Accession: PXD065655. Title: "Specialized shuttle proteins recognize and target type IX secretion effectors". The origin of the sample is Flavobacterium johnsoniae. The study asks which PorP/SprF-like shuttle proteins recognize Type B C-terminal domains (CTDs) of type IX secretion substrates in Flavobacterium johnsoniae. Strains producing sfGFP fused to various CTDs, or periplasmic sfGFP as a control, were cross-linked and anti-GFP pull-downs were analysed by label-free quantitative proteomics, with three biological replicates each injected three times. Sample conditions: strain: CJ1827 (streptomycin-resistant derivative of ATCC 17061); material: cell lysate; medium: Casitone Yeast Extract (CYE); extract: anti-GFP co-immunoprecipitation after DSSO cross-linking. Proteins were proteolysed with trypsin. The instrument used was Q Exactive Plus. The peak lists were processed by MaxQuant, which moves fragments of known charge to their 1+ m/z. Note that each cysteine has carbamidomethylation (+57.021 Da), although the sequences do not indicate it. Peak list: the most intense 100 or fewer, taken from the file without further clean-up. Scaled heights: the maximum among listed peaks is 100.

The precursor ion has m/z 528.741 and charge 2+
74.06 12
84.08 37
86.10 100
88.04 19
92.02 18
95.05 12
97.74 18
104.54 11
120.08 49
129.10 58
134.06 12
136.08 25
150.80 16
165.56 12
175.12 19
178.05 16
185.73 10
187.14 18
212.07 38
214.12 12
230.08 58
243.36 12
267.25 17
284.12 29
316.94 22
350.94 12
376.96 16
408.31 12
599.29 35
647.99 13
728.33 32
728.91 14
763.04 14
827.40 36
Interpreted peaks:
y1	175.12
y4	599.29
y5	728.33
y6	827.40
b2	230.08
b2-H2O	212.07
a1	88.04
Imm-F	120.08
Imm-Y	136.08
Top candidate: DNVENFYR - 99%
Elemental formula: C46H65N13O16
Calculated mass: 1055.4672 Da
Intensity explained: 37%
Bond coverage: 4 of 7
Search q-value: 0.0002
Observed mass: 1055.467 Da
Order taken from the database: D1-N2, N5-Y7